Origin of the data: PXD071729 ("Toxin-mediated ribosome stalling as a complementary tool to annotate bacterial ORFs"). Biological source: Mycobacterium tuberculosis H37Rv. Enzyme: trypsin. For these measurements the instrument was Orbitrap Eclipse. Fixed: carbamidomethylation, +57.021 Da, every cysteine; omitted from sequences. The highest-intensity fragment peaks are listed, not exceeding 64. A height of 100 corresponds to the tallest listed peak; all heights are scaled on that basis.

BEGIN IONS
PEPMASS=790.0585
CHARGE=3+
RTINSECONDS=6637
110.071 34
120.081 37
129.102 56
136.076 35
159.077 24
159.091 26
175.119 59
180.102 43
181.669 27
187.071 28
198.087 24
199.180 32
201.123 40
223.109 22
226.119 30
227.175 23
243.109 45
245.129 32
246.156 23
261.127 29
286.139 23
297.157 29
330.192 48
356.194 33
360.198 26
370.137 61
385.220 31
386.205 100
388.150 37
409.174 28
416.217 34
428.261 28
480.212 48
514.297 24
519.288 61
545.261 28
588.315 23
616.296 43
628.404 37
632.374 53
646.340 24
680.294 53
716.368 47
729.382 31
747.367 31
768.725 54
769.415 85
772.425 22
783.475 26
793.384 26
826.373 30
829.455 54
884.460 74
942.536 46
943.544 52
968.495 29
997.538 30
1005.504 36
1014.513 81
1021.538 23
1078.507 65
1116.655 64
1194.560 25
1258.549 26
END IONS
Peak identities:
imm H 110.071
y1 175.119
y7²⁺ 385.220
y5 519.288
y6 632.374
prec-CH4SO³⁺ 768.725
y8 884.460
y18²⁺ 968.495
y9 997.538
b12 1258.549
Proposed peptide: M[+15.9949]GLDPDRGGVEDLIDHITSGVR (prob. 0.90)
PTMs: oxidation on M1
Molecular formula: C98H162N30O36S
Matched intensity: 18%
Protein: GMP reductase (guaB1, P9WKI3)
Protein's organism: Mycobacterium tuberculosis